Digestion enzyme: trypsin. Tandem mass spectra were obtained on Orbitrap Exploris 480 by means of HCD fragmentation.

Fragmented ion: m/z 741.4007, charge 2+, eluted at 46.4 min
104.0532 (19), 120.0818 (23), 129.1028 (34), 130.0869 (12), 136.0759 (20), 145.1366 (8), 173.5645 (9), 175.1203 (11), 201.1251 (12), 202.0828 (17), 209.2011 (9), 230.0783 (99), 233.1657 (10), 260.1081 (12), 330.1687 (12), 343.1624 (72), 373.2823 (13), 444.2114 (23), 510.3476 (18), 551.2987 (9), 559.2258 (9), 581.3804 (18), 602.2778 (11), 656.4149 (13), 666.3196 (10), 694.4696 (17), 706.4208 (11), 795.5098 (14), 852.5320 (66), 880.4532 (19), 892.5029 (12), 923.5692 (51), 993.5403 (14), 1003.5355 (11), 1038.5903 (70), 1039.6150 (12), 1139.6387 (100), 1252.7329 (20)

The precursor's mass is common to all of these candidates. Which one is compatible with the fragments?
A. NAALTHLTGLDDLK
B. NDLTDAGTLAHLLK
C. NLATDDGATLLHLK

Answer: B, NDLTDAGTLAHLLK. Matched b and y ions stand at 0 for A, 13 for B and 3 for C.

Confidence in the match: 90%
Identified fragments: y11 = 1139.6387 | b2 = 230.0783 | b3 = 343.1624 | y10 = 1038.5903 | y8 = 852.5320 | y9 = 923.5692 | y1-H2O = 129.1028 | b4 = 444.2114 | y12 = 1252.7329 | y4 = 510.3476 | y5 = 581.3804 | a2 = 202.0828 | y6 = 694.4696 | y7 = 795.5098 | y3 = 373.2823 | internal DLT = 330.1687 | y1-NH3 = 130.0869